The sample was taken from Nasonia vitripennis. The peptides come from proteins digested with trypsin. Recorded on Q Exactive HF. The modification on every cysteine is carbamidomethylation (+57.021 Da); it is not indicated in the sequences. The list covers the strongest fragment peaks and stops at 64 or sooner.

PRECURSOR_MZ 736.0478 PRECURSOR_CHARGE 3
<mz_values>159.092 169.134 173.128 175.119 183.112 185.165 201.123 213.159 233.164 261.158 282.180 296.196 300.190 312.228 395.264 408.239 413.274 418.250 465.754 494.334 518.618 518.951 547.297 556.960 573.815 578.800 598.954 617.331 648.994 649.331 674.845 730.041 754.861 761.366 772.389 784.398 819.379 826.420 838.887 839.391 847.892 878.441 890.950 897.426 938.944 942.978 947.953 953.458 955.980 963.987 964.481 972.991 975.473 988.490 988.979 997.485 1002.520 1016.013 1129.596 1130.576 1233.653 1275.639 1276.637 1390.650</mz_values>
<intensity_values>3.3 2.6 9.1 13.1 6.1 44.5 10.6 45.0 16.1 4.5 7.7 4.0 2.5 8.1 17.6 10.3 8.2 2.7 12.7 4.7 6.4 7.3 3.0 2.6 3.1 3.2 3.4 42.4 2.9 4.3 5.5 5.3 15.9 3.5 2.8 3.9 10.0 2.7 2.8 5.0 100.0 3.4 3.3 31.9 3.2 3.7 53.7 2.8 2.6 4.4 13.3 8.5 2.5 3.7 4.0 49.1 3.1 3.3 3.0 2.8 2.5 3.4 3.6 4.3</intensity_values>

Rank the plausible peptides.
1) VIVTVGECDSPIFIEESRR - 0.99

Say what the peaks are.
y1: 175.119
y3: 418.250
y4: 547.297
y9^2: 573.815
y10: 1233.653
y10^2: 617.331
y11^2: 674.845
y12^2: 754.861
y13^2: 819.379
y14^2: 847.892
y15^2: 897.426
y16^2: 947.953
y17^2: 997.485
b2: 213.159
b3: 312.228
b4: 413.274
y6-NH3: 772.389
y9-NH3: 1129.596
y14-H2O^2: 838.887
y16-H2O^2: 938.944
y17-NH3^2: 988.979
b4-H2O: 395.264
b5-H2O: 494.334
a2: 185.165
precursor-H2O^3: 730.041
int VT-CO: 173.128
int VT-H2O: 183.112
int VT: 201.123
int IF-CO: 233.164
int IF: 261.158
int VTV-H2O: 282.180
int VTV: 300.190
y14-H2O^2 isotope: 839.391

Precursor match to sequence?
The deviation from the calculated m/z of 736.0439 is +5.3 ppm.

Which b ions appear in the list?
b2, b3 and b4.

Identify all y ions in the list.
y1, y3, y4, y9, y10, y11, y12, y13, y14, y15, y16 and y17.

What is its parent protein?
Alpha/beta hydrolase fold-3 domain-containing protein (A0A7M7GFA3), residues 234 to 252.